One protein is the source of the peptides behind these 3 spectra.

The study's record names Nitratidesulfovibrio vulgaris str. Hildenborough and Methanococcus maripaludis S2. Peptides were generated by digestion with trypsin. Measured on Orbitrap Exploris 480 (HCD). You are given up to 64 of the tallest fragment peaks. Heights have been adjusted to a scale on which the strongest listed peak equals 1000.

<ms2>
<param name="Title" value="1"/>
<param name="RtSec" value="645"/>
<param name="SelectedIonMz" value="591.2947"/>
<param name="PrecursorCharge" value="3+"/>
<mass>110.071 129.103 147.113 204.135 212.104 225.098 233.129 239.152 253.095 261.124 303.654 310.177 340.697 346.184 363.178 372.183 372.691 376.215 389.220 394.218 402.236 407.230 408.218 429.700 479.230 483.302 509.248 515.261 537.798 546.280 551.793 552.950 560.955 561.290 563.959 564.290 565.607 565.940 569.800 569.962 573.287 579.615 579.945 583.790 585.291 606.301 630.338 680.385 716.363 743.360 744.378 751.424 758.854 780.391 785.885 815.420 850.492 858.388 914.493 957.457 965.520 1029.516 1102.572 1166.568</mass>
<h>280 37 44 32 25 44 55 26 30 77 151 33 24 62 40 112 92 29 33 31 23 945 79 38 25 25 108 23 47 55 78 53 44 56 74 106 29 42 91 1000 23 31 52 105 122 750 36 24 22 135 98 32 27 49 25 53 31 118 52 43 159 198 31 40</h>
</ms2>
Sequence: VRGVAM(+15.99)NAVDHPYGGGR
How sure: 99%
Matched peaks: immonium H at 110.071, internal DH-CO at 225.098, internal PY-CO at 233.129, b2-NH3 at 239.152, internal DH at 253.095, internal PY at 261.124, y6²⁺ at 303.654, y4 at 346.184, y7²⁺ at 372.183, b7²⁺ at 372.691, b8²⁺ at 408.218, y8²⁺ at 429.700, y9²⁺ at 479.230, b5 at 483.302, y5 at 509.248, b10²⁺ at 515.261, parent-CH4SO³⁺ at 569.962, b11²⁺ at 583.790, parent-H2O³⁺ at 585.291, y6 at 606.301, b6 at 630.338, b7-CH4SO at 680.385, y7 at 743.360, b7 at 744.378, b8-CH4SO at 751.424, y15²⁺ at 758.854, b8 at 815.420, b9-CH4SO at 850.492, y8 at 858.388, b9 at 914.493, y9 at 957.457, b10-CH4SO at 965.520, b10 at 1029.516, b11-CH4SO at 1102.572, b11 at 1166.568

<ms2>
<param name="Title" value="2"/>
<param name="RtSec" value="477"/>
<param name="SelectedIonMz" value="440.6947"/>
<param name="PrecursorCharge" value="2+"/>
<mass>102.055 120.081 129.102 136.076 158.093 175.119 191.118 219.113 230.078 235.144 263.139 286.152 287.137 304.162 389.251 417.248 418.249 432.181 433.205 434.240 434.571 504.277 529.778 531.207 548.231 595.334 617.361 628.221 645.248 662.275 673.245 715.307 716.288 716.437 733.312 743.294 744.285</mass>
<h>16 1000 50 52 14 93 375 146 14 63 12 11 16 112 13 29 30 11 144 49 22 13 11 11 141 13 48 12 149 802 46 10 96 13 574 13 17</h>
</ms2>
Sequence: FANDEER
How sure: 99%
Matched peaks: immonium E at 102.055, immonium F at 120.081, y1-NH3 at 158.093, y1 at 175.119, a2 at 191.118, b2 at 219.113, internal ND at 230.078, y2-H2O at 286.152, y2-NH3 at 287.137, y2 at 304.162, parent-NH3²⁺ at 432.181, y3 at 433.205, y4-NH3 at 531.207, y4 at 548.231, y5-NH3 at 645.248, y5 at 662.275, y6-H2O at 715.307, y6-NH3 at 716.288, y6 at 733.312

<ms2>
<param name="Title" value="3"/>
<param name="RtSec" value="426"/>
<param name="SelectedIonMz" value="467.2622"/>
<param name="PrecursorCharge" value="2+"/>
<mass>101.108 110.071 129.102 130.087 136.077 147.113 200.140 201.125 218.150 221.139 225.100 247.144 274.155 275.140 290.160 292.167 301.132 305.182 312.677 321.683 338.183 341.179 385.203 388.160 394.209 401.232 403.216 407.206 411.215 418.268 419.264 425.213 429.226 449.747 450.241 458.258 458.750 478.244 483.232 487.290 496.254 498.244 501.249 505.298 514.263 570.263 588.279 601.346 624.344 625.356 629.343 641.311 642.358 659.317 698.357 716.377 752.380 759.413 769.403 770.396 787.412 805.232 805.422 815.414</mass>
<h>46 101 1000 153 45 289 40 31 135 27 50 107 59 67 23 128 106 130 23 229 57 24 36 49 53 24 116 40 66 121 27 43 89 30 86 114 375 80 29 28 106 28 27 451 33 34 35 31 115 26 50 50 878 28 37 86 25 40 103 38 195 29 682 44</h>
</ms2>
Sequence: KYHSLSAK
How sure: 99%
Matched peaks: a1 at 101.108, immonium H at 110.071, y1-H2O at 129.102, y1-NH3 at 130.087, immonium Y at 136.077, y1 at 147.113, y2-H2O at 200.140, y2-NH3 at 201.125, y2 at 218.150, internal HS at 225.100, b2-H2O at 274.155, b2-NH3 at 275.140, b2 at 292.167, internal YH at 301.132, y3 at 305.182, y6-H2O²⁺ at 312.677, y6²⁺ at 321.683, internal HSL at 338.183, b7-H2O²⁺ at 385.203, internal YHS at 388.160, b7²⁺ at 394.209, a3 at 401.232, y7²⁺ at 403.216, b3-H2O at 411.215, y4 at 418.268, internal HSLS at 425.213, b3 at 429.226, parent-H2O²⁺ at 458.258, parent-NH3²⁺ at 458.750, y5-H2O at 487.290, b4-H2O at 498.244, internal YHSL at 501.249, y5 at 505.298, a5 at 601.346, y6-H2O at 624.344, b5 at 629.343, y6 at 642.358, b6-H2O at 698.357, b6 at 716.377, a7 at 759.413, b7-H2O at 769.403, b7 at 787.412, y7 at 805.422

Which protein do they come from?
Large ribosomal subunit protein uL2 (rpl2, Q6LX08, Methanococcus maripaludis).

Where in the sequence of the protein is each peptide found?
FANDEER (64-70), KYHSLSAK (179-186), VRGVAMNAVDHPYGGGR (193-209).

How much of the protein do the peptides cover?
32/240 residues (13%).